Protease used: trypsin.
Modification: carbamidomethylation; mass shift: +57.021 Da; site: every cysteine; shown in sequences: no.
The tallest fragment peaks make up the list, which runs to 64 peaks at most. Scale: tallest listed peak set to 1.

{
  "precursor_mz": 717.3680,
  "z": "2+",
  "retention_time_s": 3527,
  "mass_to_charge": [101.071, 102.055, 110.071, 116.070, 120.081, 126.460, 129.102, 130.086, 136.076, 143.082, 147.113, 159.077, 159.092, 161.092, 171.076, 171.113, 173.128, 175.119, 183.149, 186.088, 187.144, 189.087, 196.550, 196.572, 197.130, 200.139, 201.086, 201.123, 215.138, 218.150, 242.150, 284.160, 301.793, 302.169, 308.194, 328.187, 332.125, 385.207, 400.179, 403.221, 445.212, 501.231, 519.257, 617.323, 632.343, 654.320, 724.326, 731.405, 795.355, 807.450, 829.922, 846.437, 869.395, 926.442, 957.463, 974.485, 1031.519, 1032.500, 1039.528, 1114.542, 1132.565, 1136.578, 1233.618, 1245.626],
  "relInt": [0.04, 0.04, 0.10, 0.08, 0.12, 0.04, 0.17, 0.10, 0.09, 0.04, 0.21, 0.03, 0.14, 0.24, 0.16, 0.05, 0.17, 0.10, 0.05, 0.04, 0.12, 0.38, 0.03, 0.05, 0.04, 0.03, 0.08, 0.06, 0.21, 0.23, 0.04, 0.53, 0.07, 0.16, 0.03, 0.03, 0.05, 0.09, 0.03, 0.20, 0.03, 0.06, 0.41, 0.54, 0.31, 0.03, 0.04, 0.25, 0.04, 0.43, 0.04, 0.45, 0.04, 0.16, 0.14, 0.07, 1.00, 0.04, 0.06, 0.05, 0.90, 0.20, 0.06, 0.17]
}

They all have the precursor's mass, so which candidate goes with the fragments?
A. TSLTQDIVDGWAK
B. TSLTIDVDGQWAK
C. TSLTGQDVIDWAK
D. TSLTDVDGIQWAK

Answer C: TSLTGQDVIDWAK.

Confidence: high, 99%
Fragment assignments: 101.071 imm(Q); 129.102 y1-H2O; 130.086 y1-NH3; 147.113 y1; 159.077 int(TG); 159.092 imm(W); 161.092 a2; 171.076 b2-H2O; 186.088 int(GQ); 187.144 int(LT-CO); 189.087 b2; 197.130 int(LT-H2O); 200.139 y2-H2O; 201.123 y2-NH3; 215.138 int(LT); 218.150 y2; 284.160 b3-H2O; 302.169 b3; 328.187 int(DVI); 385.207 b4-H2O; 403.221 b4; 519.257 y4; 632.343 y5; 731.405 y6; 846.437 y7; 957.463 y8-NH3; 974.485 y8; 1031.519 y9; 1114.542 y10-H2O; 1132.565 y10